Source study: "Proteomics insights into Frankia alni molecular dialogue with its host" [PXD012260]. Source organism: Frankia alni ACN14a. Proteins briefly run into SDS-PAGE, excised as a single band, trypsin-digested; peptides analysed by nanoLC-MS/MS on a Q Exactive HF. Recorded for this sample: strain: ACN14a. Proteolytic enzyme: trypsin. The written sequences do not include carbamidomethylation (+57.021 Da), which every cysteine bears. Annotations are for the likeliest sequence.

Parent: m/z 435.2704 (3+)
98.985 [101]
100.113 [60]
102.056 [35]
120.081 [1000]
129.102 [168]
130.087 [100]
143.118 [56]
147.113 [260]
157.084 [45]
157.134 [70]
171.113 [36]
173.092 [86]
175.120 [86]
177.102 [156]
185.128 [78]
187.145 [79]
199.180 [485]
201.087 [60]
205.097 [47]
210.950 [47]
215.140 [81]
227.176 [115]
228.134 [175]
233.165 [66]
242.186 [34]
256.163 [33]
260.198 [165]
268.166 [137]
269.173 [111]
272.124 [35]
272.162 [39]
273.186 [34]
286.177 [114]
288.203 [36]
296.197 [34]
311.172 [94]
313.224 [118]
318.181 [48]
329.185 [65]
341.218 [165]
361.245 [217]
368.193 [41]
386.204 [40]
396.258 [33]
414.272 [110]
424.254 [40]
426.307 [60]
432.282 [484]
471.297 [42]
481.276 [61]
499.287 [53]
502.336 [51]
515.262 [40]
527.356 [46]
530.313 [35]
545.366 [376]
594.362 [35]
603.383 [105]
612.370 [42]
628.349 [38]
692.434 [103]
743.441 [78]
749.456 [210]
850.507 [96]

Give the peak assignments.
immonium F 120.081
y1-H2O 129.102
y1-NH3 130.087
int. IG-CO 143.118
y1 147.113
int. LA-CO 157.134
int. IG 171.113
int. AT 173.092
int. GF-CO 177.102
int. LA 185.128
int. LT-CO 187.145
a2 199.180
int. GF 205.097
int. LT 215.140
b2 227.176
int. IGG 228.134
y2-H2O 242.186
y2 260.198
int. LAT-H2O 268.166
int. GLT 272.162
y5^2 273.186
int. LAT 286.177
a4 313.224
int. GFL 318.181
int. GGLT 329.185
b4 341.218
y3 361.245
y4-H2O 414.272
y4 432.282
y5-H2O 527.356
y11-H2O^2 530.313
y5 545.366
b7-H2O 594.362
b7 612.370
y6 692.434
y7 749.456
y8 850.507

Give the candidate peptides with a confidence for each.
{"LIGGLTGFLATLK": "99%"}

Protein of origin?
Argininosuccinate lyase (argH, Q0RFB3), residues 338 to 350.

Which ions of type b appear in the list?
b2, b4 and b7.